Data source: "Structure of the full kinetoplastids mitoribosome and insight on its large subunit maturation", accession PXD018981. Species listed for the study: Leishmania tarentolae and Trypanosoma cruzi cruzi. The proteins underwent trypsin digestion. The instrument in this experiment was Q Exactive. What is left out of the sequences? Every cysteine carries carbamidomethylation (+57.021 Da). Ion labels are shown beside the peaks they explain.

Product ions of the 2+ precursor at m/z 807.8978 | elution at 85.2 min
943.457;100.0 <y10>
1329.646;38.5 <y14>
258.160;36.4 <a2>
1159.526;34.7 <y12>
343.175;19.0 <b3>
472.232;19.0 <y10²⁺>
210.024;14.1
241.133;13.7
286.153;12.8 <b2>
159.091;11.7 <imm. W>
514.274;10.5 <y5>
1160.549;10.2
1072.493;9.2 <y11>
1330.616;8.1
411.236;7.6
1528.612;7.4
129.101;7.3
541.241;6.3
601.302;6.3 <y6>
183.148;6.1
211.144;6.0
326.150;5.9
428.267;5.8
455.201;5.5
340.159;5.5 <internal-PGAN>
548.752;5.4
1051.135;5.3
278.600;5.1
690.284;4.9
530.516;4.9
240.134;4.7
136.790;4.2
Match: WVGLSEPSGTSPGANR
ID confidence: 90%
Mods: none | Chemical formula: C69H107N21O24 | Calculated monoisotopic mass: 1613.7798 Da | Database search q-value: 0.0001 | Observed mass: 1613.781 Da | Residues the ladder does not order: W1-V2, P7-T10, P12-R16